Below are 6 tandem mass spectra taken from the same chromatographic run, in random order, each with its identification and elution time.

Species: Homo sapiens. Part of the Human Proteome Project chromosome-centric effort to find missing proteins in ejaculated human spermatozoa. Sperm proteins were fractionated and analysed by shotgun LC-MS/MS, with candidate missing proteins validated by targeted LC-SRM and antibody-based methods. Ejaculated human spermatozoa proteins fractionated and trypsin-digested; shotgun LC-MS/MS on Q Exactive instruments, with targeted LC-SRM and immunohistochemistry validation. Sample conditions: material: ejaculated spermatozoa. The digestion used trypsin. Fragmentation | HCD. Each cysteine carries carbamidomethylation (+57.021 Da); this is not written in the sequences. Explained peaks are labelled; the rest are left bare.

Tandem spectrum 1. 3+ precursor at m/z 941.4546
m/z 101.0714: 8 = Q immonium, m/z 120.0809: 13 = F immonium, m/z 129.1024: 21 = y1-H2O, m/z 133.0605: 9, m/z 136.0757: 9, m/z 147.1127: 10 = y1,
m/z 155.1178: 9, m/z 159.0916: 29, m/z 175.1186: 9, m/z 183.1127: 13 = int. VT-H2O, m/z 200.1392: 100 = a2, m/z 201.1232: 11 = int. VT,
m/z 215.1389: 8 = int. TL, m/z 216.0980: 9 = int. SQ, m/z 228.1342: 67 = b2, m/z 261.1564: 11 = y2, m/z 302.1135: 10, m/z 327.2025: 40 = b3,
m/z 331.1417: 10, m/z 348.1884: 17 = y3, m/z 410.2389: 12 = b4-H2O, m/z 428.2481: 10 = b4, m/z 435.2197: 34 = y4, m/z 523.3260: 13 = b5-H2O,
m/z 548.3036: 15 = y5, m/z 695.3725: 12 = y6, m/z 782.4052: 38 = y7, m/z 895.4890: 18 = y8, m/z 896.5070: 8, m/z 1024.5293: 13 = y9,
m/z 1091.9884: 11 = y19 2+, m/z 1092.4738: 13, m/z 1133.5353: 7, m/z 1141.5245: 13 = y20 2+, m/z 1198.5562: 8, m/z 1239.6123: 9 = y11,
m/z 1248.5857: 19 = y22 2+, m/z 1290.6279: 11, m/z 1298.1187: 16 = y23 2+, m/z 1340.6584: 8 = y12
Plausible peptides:
1. NLVTLVSEDHCVDTSQEISFLSSNK (high, 99%)
Recorded at 214.1 min

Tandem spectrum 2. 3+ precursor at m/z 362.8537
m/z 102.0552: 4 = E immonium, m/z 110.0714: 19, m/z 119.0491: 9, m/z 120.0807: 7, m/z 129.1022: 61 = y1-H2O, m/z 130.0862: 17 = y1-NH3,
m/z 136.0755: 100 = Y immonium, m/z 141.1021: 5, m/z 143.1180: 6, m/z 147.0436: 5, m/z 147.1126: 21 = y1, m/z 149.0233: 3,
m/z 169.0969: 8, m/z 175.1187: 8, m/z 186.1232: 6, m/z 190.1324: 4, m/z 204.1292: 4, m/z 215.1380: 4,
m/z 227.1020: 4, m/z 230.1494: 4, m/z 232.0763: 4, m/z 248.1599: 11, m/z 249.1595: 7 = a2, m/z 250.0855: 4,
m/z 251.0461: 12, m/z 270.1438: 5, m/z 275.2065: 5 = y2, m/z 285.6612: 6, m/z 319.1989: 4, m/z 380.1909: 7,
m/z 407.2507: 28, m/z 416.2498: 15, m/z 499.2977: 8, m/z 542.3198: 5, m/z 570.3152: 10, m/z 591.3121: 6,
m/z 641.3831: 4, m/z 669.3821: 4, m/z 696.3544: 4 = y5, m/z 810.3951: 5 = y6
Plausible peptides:
1. YLNEEYKK (high, 98%)
Recorded at 43.6 min

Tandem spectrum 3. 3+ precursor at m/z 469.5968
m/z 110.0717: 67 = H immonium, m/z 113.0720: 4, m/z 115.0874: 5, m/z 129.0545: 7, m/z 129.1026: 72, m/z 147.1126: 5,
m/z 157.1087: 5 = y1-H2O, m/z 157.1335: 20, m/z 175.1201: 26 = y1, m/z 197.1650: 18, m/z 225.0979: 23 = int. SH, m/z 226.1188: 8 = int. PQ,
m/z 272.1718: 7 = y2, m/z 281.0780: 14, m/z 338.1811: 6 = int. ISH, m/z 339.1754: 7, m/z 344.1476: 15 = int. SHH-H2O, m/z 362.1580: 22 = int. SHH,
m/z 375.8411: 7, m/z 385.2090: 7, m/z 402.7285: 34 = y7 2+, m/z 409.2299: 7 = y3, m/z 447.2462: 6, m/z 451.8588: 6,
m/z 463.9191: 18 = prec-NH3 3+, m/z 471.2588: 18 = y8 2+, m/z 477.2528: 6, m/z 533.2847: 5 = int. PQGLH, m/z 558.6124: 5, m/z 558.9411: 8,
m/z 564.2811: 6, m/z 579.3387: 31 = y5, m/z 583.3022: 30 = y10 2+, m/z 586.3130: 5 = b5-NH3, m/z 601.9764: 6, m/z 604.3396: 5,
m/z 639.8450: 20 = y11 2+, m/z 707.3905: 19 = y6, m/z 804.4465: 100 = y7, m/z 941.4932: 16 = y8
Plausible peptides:
1. KISHHPQGLHPR (high, 99%)
Recorded at 17.2 min

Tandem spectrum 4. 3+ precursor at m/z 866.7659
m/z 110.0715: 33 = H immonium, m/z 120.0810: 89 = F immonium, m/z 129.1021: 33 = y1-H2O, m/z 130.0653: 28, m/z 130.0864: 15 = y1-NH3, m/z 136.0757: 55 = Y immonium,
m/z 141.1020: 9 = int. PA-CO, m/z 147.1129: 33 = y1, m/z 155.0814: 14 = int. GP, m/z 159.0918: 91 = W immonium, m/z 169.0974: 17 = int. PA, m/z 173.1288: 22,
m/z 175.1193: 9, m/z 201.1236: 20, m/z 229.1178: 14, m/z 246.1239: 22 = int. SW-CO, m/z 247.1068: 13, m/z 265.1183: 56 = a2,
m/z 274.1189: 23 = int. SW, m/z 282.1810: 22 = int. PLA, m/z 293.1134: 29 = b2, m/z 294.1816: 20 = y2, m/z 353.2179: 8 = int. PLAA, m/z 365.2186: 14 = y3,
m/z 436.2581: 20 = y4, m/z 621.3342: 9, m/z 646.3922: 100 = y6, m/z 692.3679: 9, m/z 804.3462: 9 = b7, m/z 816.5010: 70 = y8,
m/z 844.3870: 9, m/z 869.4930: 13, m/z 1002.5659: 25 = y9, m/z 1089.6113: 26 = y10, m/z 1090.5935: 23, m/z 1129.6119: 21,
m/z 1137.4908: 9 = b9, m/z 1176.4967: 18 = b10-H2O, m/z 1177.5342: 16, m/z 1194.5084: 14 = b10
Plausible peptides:
1. EYVSSTHFWGPAFSWGLPLAAFK (high, 99%)
Recorded at 270.9 min

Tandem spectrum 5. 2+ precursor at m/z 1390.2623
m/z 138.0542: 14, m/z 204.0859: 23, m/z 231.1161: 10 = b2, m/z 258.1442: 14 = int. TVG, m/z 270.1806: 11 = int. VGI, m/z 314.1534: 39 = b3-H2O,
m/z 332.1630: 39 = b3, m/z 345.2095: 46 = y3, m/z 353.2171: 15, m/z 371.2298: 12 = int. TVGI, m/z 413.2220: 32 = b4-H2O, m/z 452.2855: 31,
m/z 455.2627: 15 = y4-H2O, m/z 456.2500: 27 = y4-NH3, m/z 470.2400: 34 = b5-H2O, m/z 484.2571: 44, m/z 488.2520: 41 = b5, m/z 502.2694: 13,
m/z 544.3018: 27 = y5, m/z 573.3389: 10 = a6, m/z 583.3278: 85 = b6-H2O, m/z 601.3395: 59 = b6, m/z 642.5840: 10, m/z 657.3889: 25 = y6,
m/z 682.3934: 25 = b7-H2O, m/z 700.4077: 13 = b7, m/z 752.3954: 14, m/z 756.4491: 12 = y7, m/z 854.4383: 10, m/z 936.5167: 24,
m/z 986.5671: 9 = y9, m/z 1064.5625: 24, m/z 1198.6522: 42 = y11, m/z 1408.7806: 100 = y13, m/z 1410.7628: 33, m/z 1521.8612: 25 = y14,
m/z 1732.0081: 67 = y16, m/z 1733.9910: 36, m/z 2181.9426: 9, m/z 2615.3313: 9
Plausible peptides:
1. MVTVGIVCTSPILPLPDVMVLAQPTK (high, 99%)
Recorded at 275.8 min

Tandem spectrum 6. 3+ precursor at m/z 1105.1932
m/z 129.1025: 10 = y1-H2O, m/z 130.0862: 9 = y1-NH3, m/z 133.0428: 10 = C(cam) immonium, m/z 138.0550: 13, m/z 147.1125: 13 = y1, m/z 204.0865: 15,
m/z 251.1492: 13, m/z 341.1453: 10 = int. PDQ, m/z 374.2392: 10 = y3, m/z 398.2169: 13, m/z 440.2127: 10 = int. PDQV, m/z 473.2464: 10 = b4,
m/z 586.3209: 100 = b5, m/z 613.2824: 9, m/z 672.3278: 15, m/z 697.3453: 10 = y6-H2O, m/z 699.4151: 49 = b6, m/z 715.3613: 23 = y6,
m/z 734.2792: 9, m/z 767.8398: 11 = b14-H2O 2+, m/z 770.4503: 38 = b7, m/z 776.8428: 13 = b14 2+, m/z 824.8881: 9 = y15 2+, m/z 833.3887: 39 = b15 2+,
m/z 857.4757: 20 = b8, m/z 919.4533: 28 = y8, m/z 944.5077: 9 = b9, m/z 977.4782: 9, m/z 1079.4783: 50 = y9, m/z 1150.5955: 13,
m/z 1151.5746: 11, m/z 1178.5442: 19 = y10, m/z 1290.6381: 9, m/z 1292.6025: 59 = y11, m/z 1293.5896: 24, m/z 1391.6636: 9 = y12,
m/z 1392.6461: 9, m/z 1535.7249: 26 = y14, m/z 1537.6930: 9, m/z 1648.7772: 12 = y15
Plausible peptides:
1. TTNRILASSCCSSNILGSVNVCGFEPDQVK (high, 99%)
Recorded at 204.8 min